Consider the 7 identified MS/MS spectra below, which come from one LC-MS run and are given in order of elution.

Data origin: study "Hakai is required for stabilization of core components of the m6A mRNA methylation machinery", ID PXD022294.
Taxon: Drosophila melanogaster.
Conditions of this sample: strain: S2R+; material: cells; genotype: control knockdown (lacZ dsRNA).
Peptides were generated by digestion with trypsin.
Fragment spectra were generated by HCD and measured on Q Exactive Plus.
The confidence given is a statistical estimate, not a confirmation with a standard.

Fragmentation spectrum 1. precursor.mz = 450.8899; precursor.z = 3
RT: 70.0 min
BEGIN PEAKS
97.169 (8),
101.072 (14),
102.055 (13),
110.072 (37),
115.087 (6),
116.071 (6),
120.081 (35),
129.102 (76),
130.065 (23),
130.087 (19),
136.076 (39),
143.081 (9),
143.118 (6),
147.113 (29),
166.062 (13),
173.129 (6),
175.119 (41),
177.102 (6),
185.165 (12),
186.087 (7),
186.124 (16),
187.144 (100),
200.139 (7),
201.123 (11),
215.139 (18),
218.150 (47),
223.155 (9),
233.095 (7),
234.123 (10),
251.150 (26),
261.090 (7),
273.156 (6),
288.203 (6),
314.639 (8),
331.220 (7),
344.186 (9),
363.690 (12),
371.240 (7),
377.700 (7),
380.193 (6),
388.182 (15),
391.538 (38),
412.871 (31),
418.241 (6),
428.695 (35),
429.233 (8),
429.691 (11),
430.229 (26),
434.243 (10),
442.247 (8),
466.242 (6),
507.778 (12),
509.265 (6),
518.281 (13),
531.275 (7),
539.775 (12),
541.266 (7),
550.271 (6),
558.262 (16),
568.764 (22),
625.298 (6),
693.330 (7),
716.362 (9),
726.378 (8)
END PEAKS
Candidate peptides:
#1 TLSGKDW(+31.99)TPDAK | 85%
Intensity explained: 38%; Bond coverage: 6 of 11; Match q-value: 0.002
Peaks accounted for:
BEGIN PEAKS
97.169 (8) ?,
101.072 (14) ?,
102.055 (13) ?,
110.072 (37) ?,
115.087 (6) ?,
116.071 (6) ?,
120.081 (35) ?,
129.102 (76) y1-H2O,
130.065 (23) ?,
130.087 (19) y1-NH3,
136.076 (39) ?,
143.081 (9) ?,
143.118 (6) ?,
147.113 (29) y1,
166.062 (13) ?,
173.129 (6) ?,
175.119 (41) ?,
177.102 (6) ?,
185.165 (12) ?,
186.087 (7) ?,
186.124 (16) ?,
187.144 (100) a2,
200.139 (7) y2-H2O,
201.123 (11) y2-NH3,
215.139 (18) b2,
218.150 (47) y2,
223.155 (9) ?,
233.095 (7) ?,
234.123 (10) ?,
251.150 (26) ?,
261.090 (7) ?,
273.156 (6) int(SGK),
288.203 (6) ?,
314.639 (8) ?,
331.220 (7) ?,
344.186 (9) ?,
363.690 (12) ?,
371.240 (7) ?,
377.700 (7) ?,
380.193 (6) ?,
388.182 (15) int(SGKD),
391.538 (38) ?,
412.871 (31) ?,
418.241 (6) ?,
428.695 (35) ?,
429.233 (8) ?,
429.691 (11) ?,
430.229 (26) y4,
434.243 (10) ?,
442.247 (8) ?,
466.242 (6) ?,
507.778 (12) ?,
509.265 (6) ?,
518.281 (13) ?,
531.275 (7) y5,
539.775 (12) ?,
541.266 (7) ?,
550.271 (6) ?,
558.262 (16) b10-H2O 2+,
568.764 (22) y10 2+,
625.298 (6) y11 2+,
693.330 (7) ?,
716.362 (9) ?,
726.378 (8) ?
END PEAKS

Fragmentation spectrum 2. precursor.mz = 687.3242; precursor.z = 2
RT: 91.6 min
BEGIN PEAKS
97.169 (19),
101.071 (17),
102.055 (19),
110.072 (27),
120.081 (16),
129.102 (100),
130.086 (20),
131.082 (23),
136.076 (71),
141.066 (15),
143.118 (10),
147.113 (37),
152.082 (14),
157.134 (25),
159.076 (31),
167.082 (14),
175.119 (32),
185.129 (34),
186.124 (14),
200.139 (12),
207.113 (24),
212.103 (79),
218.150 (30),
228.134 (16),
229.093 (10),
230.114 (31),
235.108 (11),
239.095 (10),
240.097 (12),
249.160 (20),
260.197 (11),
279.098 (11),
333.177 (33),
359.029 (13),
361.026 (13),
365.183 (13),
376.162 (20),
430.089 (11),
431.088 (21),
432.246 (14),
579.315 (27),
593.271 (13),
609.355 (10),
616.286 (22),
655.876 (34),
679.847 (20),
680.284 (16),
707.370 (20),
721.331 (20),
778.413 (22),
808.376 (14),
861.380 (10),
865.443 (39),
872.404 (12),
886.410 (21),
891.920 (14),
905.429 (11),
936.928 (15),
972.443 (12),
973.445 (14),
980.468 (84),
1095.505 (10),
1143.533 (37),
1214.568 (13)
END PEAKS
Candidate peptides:
#1 ASAYDSAQFVDAK with an M+1 precursor | 99%
Intensity explained: 56%; Bond coverage: 11 of 12; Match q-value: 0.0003
Peaks accounted for:
BEGIN PEAKS
97.169 (19) ?,
101.071 (17) immonium Q,
102.055 (19) ?,
110.072 (27) ?,
120.081 (16) immonium F,
129.102 (100) y1-H2O,
130.086 (20) y1-NH3,
131.082 (23) a2,
136.076 (71) immonium Y,
141.066 (15) b2-H2O,
143.118 (10) ?,
147.113 (37) y1,
152.082 (14) ?,
157.134 (25) ?,
159.076 (31) b2,
167.082 (14) ?,
175.119 (32) ?,
185.129 (34) ?,
186.124 (14) ?,
200.139 (12) y2-H2O,
207.113 (24) int(AY-CO),
212.103 (79) b3-H2O,
218.150 (30) y2,
228.134 (16) ?,
229.093 (10) ?,
230.114 (31) b3,
235.108 (11) int(AY),
239.095 (10) ?,
240.097 (12) ?,
249.160 (20) ?,
260.197 (11) ?,
279.098 (11) int(YD),
333.177 (33) y3,
359.029 (13) ?,
361.026 (13) ?,
365.183 (13) ?,
376.162 (20) ?,
430.089 (11) ?,
431.088 (21) ?,
432.246 (14) y4,
579.315 (27) y5,
593.271 (13) ?,
609.355 (10) ?,
616.286 (22) ?,
655.876 (34) ?,
679.847 (20) ?,
680.284 (16) ?,
707.370 (20) y6,
721.331 (20) ?,
778.413 (22) y7,
808.376 (14) ?,
861.380 (10) ?,
865.443 (39) y8,
872.404 (12) ?,
886.410 (21) ?,
891.920 (14) ?,
905.429 (11) ?,
936.928 (15) ?,
972.443 (12) ?,
973.445 (14) ?,
980.468 (84) y9,
1095.505 (10) ?,
1143.533 (37) y10,
1214.568 (13) y11
END PEAKS

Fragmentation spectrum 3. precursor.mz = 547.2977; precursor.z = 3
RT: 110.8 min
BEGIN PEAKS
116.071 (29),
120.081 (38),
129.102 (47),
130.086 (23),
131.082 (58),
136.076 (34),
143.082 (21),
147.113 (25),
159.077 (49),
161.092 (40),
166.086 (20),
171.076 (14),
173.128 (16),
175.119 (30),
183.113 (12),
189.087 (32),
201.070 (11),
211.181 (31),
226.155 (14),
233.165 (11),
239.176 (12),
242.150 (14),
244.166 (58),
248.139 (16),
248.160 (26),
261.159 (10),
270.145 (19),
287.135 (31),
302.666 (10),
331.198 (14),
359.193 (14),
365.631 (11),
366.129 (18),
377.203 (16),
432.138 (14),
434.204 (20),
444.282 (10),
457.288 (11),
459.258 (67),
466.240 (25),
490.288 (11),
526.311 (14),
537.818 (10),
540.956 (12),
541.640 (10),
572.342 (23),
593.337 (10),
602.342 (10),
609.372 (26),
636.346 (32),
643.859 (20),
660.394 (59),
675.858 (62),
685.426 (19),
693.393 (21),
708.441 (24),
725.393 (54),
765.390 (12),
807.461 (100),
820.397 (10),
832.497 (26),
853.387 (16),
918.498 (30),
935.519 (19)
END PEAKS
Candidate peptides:
#1 STVM(+15.99)ENKFLQLSPK with an M+2 precursor | 90%
Intensity explained: 37%; Bond coverage: 11 of 13; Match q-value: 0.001
Peaks accounted for:
BEGIN PEAKS
116.071 (29) ?,
120.081 (38) immonium F,
129.102 (47) y1-H2O,
130.086 (23) y1-NH3,
131.082 (58) ?,
136.076 (34) ?,
143.082 (21) ?,
147.113 (25) y1,
159.077 (49) ?,
161.092 (40) a2,
166.086 (20) ?,
171.076 (14) b2-H2O,
173.128 (16) ?,
175.119 (30) ?,
183.113 (12) ?,
189.087 (32) b2,
201.070 (11) ?,
211.181 (31) ?,
226.155 (14) y2-H2O,
233.165 (11) ?,
239.176 (12) ?,
242.150 (14) ?,
244.166 (58) y2,
248.139 (16) ?,
248.160 (26) ?,
261.159 (10) ?,
270.145 (19) b3-H2O,
287.135 (31) ?,
302.666 (10) ?,
331.198 (14) y3,
359.193 (14) ?,
365.631 (11) ?,
366.129 (18) ?,
377.203 (16) ?,
432.138 (14) ?,
434.204 (20) ?,
444.282 (10) y4,
457.288 (11) ?,
459.258 (67) ?,
466.240 (25) ?,
490.288 (11) ?,
526.311 (14) ?,
537.818 (10) y9 2+,
540.956 (12) ?,
541.640 (10) ?,
572.342 (23) y5,
593.337 (10) y10-H2O 2+,
602.342 (10) y10 2+,
609.372 (26) ?,
636.346 (32) ?,
643.859 (20) y11-CH4SO 2+,
660.394 (59) ?,
675.858 (62) y11 2+,
685.426 (19) y6,
693.393 (21) y12-CH4SO 2+,
708.441 (24) ?,
725.393 (54) y12 2+,
765.390 (12) ?,
807.461 (100) ?,
820.397 (10) ?,
832.497 (26) y7,
853.387 (16) ?,
918.498 (30) ?,
935.519 (19) ?
END PEAKS

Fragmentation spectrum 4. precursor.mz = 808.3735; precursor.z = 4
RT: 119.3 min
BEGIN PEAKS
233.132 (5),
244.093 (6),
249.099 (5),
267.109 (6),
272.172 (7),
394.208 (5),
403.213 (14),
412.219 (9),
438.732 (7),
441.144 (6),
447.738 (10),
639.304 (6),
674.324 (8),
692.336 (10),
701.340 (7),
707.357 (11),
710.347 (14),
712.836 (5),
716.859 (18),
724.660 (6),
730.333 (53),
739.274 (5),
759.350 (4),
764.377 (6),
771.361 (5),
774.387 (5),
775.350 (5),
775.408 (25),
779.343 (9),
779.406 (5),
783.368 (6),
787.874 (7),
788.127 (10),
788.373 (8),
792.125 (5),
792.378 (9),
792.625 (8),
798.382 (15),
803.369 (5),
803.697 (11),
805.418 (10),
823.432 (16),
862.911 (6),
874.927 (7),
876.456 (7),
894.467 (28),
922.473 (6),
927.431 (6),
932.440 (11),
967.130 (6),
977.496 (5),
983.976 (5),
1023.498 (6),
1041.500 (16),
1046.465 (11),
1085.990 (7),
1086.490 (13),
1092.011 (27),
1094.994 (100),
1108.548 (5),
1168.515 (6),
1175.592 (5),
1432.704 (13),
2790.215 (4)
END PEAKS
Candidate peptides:
#1 EHGVSVTLAM(+15.99)PC(+125.05)DTNTPGFEEEEKSKPR with an M+1 precursor | 90%
Intensity explained: 63%; Bond coverage: 10 of 27; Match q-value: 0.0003
Peaks accounted for:
BEGIN PEAKS
233.132 (5) ?,
244.093 (6) ?,
249.099 (5) b2-H2O,
267.109 (6) b2,
272.172 (7) y2,
394.208 (5) ?,
403.213 (14) b8-H2O 2+,
412.219 (9) b8 2+,
438.732 (7) b9-H2O 2+,
441.144 (6) int(PC(+125.05)D),
447.738 (10) b9 2+,
639.304 (6) ?,
674.324 (8) ?,
692.336 (10) b7-H2O,
701.340 (7) ?,
707.357 (11) ?,
710.347 (14) b7,
712.836 (5) ?,
716.859 (18) y12 2+,
724.660 (6) ?,
730.333 (53) y18 3+,
739.274 (5) ?,
759.350 (4) ?,
764.377 (6) ?,
771.361 (5) ?,
774.387 (5) ?,
775.350 (5) ?,
775.408 (25) ?,
779.343 (9) y19 3+,
779.406 (5) ?,
783.368 (6) ?,
787.874 (7) ?,
788.127 (10) ?,
788.373 (8) ?,
792.125 (5) p-CH4SO 4+,
792.378 (9) p-CH4SO 4+ isotope,
792.625 (8) p-CH4SO 4+ 2nd isotope,
798.382 (15) ?,
803.369 (5) ?,
803.697 (11) ?,
805.418 (10) b8-H2O,
823.432 (16) b8,
862.911 (6) ?,
874.927 (7) y15 2+,
876.456 (7) b9-H2O,
894.467 (28) b9,
922.473 (6) ?,
927.431 (6) ?,
932.440 (11) y16 2+,
967.130 (6) ?,
977.496 (5) ?,
983.976 (5) ?,
1023.498 (6) b10-H2O,
1041.500 (16) b10,
1046.465 (11) y17 2+,
1085.990 (7) y18-H2O 2+,
1086.490 (13) y18-NH3 2+,
1092.011 (27) ?,
1094.994 (100) y18 2+,
1108.548 (5) ?,
1168.515 (6) y19 2+,
1175.592 (5) ?,
1432.704 (13) y12,
2790.215 (4) ?
END PEAKS

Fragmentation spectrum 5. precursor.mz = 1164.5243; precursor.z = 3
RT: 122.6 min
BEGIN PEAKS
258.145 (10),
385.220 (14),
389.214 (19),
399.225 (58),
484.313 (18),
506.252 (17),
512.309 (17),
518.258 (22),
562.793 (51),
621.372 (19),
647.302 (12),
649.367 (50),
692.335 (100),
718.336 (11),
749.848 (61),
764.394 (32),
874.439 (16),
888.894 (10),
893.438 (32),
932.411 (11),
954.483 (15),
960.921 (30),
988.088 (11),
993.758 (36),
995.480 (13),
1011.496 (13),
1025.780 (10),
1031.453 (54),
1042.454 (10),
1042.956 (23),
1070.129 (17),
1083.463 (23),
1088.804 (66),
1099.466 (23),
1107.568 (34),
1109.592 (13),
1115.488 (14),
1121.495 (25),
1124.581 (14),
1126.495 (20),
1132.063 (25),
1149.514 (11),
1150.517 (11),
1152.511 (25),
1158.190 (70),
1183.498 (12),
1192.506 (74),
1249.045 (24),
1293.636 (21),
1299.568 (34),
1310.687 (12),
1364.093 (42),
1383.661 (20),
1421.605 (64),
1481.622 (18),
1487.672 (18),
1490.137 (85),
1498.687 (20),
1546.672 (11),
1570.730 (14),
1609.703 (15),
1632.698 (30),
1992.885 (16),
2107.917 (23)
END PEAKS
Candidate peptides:
#1 LLGDIHDETLGENYGSYDDSGDIHRAEENQK with an M+1 precursor | 99%
Intensity explained: 79%; Bond coverage: 23 of 30; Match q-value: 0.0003
Peaks accounted for:
BEGIN PEAKS
258.145 (10) y2-NH3,
385.220 (14) ?,
389.214 (19) y3,
399.225 (58) b4,
484.313 (18) a5,
506.252 (17) y8 2+,
512.309 (17) b5,
518.258 (22) y4,
562.793 (51) y9 2+,
621.372 (19) a6,
647.302 (12) y5,
649.367 (50) b6,
692.335 (100) y12 2+,
718.336 (11) y6,
749.848 (61) y13 2+,
764.394 (32) b7,
874.439 (16) y7,
888.894 (10) y15 2+,
893.438 (32) b8,
932.411 (11) y16 2+,
954.483 (15) ?,
960.921 (30) y17 2+,
988.088 (11) ?,
993.758 (36) ?,
995.480 (13) ?,
1011.496 (13) y8,
1025.780 (10) ?,
1031.453 (54) ?,
1042.454 (10) y18 2+,
1042.956 (23) y18 2+ isotope,
1070.129 (17) ?,
1083.463 (23) ?,
1088.804 (66) y29 3+,
1099.466 (23) y19 2+,
1107.568 (34) b10,
1109.592 (13) ?,
1115.488 (14) ?,
1121.495 (25) ?,
1124.581 (14) y9,
1126.495 (20) b21 2+,
1132.063 (25) ?,
1149.514 (11) ?,
1150.517 (11) ?,
1152.511 (25) ?,
1158.190 (70) p-H2O 3+,
1183.498 (12) y21-H2O 2+,
1192.506 (74) y21 2+,
1249.045 (24) y22 2+,
1293.636 (21) b12,
1299.568 (34) y23 2+,
1310.687 (12) ?,
1364.093 (42) y24 2+,
1383.661 (20) y12,
1421.605 (64) y25 2+,
1481.622 (18) y26-NH3 2+,
1487.672 (18) ?,
1490.137 (85) y26 2+,
1498.687 (20) y13,
1546.672 (11) y27 2+,
1570.730 (14) b14,
1609.703 (15) ?,
1632.698 (30) y29 2+,
1992.885 (16) b18,
2107.917 (23) b19
END PEAKS

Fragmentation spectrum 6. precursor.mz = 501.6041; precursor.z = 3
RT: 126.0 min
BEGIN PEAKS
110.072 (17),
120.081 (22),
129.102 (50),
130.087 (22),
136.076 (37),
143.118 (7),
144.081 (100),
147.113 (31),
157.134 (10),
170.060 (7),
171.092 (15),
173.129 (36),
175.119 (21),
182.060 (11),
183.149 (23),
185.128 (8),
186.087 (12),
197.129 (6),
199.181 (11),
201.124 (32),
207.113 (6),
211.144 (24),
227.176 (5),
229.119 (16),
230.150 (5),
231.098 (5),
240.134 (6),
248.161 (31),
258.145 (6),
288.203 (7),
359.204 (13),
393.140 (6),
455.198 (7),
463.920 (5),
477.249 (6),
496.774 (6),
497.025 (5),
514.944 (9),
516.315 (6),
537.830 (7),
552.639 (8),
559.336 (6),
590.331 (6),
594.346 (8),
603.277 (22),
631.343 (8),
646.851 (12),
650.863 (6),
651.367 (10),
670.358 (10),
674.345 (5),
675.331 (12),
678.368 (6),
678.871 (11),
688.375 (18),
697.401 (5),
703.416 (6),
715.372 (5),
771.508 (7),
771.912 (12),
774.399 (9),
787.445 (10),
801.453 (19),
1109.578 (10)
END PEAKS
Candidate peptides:
#1 (+26.02)-LAYNDLVEFHKK | 85%
Intensity explained: 32%; Bond coverage: 6 of 11; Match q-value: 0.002
Peaks accounted for:
BEGIN PEAKS
110.072 (17) immonium H,
120.081 (22) immonium F,
129.102 (50) y1-H2O,
130.087 (22) y1-NH3,
136.076 (37) immonium Y,
143.118 (7) ?,
144.081 (100) ?,
147.113 (31) y1,
157.134 (10) ?,
170.060 (7) ?,
171.092 (15) ?,
173.129 (36) ?,
175.119 (21) ?,
182.060 (11) ?,
183.149 (23) a2,
185.128 (8) ?,
186.087 (12) ?,
197.129 (6) ?,
199.181 (11) ?,
201.124 (32) ?,
207.113 (6) ?,
211.144 (24) b2,
227.176 (5) ?,
229.119 (16) ?,
230.150 (5) ?,
231.098 (5) ?,
240.134 (6) ?,
248.161 (31) ?,
258.145 (6) ?,
288.203 (7) ?,
359.204 (13) ?,
393.140 (6) int(YND),
455.198 (7) ?,
463.920 (5) ?,
477.249 (6) ?,
496.774 (6) ?,
497.025 (5) ?,
514.944 (9) ?,
516.315 (6) ?,
537.830 (7) ?,
552.639 (8) ?,
559.336 (6) y4,
590.331 (6) ?,
594.346 (8) ?,
603.277 (22) b5,
631.343 (8) ?,
646.851 (12) ?,
650.863 (6) ?,
651.367 (10) ?,
670.358 (10) ?,
674.345 (5) ?,
675.331 (12) ?,
678.368 (6) ?,
678.871 (11) ?,
688.375 (18) y5,
697.401 (5) ?,
703.416 (6) ?,
715.372 (5) ?,
771.508 (7) ?,
771.912 (12) ?,
774.399 (9) ?,
787.445 (10) y6,
801.453 (19) ?,
1109.578 (10) ?
END PEAKS

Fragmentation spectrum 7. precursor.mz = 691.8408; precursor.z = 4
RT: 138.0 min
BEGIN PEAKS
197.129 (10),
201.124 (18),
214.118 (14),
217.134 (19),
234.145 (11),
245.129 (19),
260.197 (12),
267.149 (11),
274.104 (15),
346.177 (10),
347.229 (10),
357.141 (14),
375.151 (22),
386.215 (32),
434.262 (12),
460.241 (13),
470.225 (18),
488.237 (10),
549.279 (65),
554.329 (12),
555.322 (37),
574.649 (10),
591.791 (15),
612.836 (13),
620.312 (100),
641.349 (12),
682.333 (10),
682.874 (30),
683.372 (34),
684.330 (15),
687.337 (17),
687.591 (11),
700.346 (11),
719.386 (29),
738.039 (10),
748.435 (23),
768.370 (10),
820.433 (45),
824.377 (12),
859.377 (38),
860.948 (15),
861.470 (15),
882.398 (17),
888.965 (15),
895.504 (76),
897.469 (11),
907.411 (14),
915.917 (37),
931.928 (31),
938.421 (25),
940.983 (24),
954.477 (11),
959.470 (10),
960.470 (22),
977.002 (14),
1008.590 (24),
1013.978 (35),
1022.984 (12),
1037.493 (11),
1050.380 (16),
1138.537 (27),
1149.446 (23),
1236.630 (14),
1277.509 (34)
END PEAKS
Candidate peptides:
#1 DRNM(+15.99)ADSDEVQKGPSALLTVAYPNR with an M+1 precursor | 90%
Intensity explained: 38%; Bond coverage: 10 of 24; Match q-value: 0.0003
Peaks accounted for:
BEGIN PEAKS
197.129 (10) ?,
201.124 (18) ?,
214.118 (14) ?,
217.134 (19) ?,
234.145 (11) ?,
245.129 (19) ?,
260.197 (12) ?,
267.149 (11) ?,
274.104 (15) int(ADS),
346.177 (10) ?,
347.229 (10) ?,
357.141 (14) ?,
375.151 (22) ?,
386.215 (32) y3,
434.262 (12) ?,
460.241 (13) ?,
470.225 (18) ?,
488.237 (10) ?,
549.279 (65) y4,
554.329 (12) ?,
555.322 (37) ?,
574.649 (10) ?,
591.791 (15) ?,
612.836 (13) ?,
620.312 (100) y5,
641.349 (12) ?,
682.333 (10) ?,
682.874 (30) ?,
683.372 (34) ?,
684.330 (15) ?,
687.337 (17) p-NH3 4+,
687.591 (11) p-NH3 4+ isotope,
700.346 (11) ?,
719.386 (29) y6,
738.039 (10) ?,
748.435 (23) ?,
768.370 (10) ?,
820.433 (45) y7,
824.377 (12) ?,
859.377 (38) b16 2+,
860.948 (15) ?,
861.470 (15) ?,
882.398 (17) ?,
888.965 (15) ?,
895.504 (76) ?,
897.469 (11) ?,
907.411 (14) b17-NH3 2+,
915.917 (37) b17 2+,
931.928 (31) ?,
938.421 (25) ?,
940.983 (24) ?,
954.477 (11) ?,
959.470 (10) ?,
960.470 (22) ?,
977.002 (14) ?,
1008.590 (24) ?,
1013.978 (35) b19-H2O 2+,
1022.984 (12) b19 2+,
1037.493 (11) ?,
1050.380 (16) b9,
1138.537 (27) ?,
1149.446 (23) b10,
1236.630 (14) ?,
1277.509 (34) b11
END PEAKS